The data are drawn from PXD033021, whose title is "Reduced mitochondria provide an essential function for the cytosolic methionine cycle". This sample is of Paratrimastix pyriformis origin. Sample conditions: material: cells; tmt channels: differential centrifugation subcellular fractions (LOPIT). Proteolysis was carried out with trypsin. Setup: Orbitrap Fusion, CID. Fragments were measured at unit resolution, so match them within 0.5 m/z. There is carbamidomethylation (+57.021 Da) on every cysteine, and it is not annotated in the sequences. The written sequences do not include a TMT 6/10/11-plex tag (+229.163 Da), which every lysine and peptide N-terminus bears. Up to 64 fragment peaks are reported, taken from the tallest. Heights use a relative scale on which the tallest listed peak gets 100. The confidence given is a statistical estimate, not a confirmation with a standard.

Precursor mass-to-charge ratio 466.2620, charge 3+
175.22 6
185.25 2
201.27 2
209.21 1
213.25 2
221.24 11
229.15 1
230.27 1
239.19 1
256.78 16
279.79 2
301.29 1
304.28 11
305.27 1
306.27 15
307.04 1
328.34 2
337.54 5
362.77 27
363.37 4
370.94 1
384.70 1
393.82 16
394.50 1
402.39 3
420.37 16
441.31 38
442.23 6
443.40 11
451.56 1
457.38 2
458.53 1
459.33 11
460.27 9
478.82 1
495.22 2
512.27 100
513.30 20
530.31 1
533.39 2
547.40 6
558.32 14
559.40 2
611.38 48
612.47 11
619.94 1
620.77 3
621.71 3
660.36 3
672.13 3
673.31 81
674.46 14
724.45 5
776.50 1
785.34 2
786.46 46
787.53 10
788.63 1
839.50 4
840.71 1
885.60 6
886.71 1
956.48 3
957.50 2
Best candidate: ATGVDLVAHER
ID confidence: 99%
Alternative assignments: none found
Modifications: only the fixed ones
Chemical formula: C57[13C]4H102N17[15N]O19
Calculated mass: 1395.7673 Da
Error: -2.2 ppm
Share of listed intensity explained: 89%
Protein's organism: Paratrimastix pyriformis
Observed mass: 1395.764 Da
Order not shown by the fragments: A1-T2
Ion assignments: 512.27 (y4), 673.31 (b5), 611.38 (y5), 786.46 (b6), 441.31 (y3), 362.77 (y6²⁺), 513.30 (y4 isotope), 393.82 (b6²⁺), 256.78 (y4²⁺), 420.37 (y7²⁺), 306.27 (y5²⁺), 674.46 (b5 isotope), 558.32 (b4), 612.47 (y5 isotope), 304.28 (y2), 443.40 (b7²⁺), 221.24 (y3²⁺), 459.33 (b3), 787.53 (b6 isotope), 442.23 (y3 isotope), 547.40 (b9²⁺), 175.22 (y1), 885.60 (b7), 724.45 (y6), 839.50 (y7), 956.48 (b8), 402.39 (b2), 559.40 (b4 isotope), 957.50 (b8 isotope), 886.71 (b7 isotope)